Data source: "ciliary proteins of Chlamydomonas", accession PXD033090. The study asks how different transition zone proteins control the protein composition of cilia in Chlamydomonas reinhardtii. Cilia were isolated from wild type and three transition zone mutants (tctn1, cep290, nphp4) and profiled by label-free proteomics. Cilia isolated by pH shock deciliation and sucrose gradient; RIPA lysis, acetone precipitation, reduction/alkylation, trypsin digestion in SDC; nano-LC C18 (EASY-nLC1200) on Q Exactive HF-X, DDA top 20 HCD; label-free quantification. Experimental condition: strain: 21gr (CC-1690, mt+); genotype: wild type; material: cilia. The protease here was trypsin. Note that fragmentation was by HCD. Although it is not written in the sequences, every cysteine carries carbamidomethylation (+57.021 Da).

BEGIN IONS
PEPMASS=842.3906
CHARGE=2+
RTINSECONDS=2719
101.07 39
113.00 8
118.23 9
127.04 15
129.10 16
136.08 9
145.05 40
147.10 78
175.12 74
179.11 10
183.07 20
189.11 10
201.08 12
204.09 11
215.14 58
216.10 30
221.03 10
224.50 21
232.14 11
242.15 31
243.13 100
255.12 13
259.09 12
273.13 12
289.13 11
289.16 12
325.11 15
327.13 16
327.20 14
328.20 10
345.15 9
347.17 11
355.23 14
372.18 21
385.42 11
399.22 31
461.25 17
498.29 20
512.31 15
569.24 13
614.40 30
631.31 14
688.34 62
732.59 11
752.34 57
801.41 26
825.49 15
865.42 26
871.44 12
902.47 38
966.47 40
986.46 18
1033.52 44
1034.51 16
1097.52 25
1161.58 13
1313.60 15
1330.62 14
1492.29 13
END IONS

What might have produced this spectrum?
LEESQMTLGSM[+15.9949]ATNR - confident

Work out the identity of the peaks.
- imm. Q, 101.07
- y(1), 175.12
- a(2), 215.14
- b(2), 243.13
- y(2), 289.16
- b(3), 372.18
- y(4), 461.25
- y(6)-CH4SO, 631.31
- y(7)-CH4SO, 688.34
- y(7), 752.34
- y(8), 865.42
- y(9)-CH4SO, 902.47
- y(9), 966.47
- y(10), 1097.52

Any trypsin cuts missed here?
Zero missed sites.

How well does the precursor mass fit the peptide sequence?
Compared with the calculated m/z (842.3875), the error amounts to +3.7 ppm.